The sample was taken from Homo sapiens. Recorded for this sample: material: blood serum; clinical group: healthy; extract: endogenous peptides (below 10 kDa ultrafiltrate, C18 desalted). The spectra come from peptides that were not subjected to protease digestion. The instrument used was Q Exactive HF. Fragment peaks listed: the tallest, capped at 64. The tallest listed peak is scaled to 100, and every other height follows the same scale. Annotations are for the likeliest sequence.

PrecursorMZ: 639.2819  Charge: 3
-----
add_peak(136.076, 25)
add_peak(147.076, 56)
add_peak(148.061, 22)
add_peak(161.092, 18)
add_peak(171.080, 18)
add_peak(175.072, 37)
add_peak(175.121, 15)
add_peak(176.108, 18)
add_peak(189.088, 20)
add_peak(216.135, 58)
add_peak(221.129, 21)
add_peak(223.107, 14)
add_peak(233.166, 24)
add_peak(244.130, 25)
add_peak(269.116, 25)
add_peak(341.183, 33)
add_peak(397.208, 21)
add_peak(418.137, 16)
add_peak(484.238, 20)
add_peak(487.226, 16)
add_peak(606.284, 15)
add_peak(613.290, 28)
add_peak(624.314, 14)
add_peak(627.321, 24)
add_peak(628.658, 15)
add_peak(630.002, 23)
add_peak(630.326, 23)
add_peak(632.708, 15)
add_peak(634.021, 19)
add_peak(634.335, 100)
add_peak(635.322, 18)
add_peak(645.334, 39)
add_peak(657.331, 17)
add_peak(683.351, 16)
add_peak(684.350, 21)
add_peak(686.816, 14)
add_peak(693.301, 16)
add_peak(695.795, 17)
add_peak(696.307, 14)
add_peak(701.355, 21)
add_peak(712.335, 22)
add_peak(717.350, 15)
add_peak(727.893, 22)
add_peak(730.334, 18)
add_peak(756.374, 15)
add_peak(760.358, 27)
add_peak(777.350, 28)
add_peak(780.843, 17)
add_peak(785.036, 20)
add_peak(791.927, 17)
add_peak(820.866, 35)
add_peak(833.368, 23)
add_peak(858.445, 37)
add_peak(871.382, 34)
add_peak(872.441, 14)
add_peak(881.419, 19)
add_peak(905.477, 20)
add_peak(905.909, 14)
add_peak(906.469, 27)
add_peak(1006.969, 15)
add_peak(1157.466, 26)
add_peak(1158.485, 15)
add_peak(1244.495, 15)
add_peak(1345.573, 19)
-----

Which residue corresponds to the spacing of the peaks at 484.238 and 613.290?
A difference of 129.052 is observed; it matches glutamate (E), residue mass 129.043.

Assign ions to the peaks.
136.08 = imm(Y), 147.08 = a2, 175.07 = b2, 269.12 = y2, 397.21 = y3, 484.24 = y4, 613.29 = y5, 686.82 = y12-H2O++, 760.36 = y6, 777.35 = y13++, 820.87 = y14++, 871.38 = y15++, 905.91 = y16-H2O++

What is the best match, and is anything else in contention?
SSTSYNRGDSTFESKSY
Estimated probability: 99%